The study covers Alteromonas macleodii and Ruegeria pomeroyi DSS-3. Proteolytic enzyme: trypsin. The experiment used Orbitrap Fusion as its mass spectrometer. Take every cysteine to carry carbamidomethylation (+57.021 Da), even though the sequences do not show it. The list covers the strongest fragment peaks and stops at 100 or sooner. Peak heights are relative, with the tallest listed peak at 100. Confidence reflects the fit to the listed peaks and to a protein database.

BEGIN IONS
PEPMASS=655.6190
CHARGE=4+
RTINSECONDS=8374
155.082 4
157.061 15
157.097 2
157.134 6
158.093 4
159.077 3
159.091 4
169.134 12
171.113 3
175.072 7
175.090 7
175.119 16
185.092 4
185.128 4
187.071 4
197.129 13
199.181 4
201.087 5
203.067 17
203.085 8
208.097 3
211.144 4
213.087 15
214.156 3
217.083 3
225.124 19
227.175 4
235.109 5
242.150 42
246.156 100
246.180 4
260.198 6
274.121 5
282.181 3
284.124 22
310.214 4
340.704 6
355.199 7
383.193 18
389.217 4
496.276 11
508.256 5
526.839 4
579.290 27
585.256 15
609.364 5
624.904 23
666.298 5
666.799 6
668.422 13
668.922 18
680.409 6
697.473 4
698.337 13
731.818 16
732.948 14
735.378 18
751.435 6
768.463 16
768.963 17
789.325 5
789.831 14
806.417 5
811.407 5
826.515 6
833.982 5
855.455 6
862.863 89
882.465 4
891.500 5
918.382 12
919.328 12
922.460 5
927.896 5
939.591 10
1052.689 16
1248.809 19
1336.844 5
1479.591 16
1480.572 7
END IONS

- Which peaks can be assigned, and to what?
  y11(2+)	624.90
internal PDA	284.12
y11	1248.81
internal PDAV	383.19
y12(2+) 13C	668.92
b2	203.07
y14(2+) 13C	768.96
y14(2+)	768.46
y9	1052.69
b6	585.26
y13(2+)	732.95
b7	698.34
y12(2+)	668.42
internal PDAVL	496.28
y8	939.59
a2	175.07
y2	260.20
y7	826.52
internal PDAVLL	609.36
y15(2+)	833.98
internal AAM	274.12
b9	882.47
y9(2+)	526.84
y6	697.47
internal PVL	310.21
internal PLA	282.18

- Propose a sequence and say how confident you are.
  #1 SDPDAVLLAAMAESPVLIERPLAIK: 90%

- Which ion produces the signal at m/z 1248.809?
  m/z: 1248.809 | Ion: y11 | Description: the last 11 residues (PVLIERPLAIK), charge 1+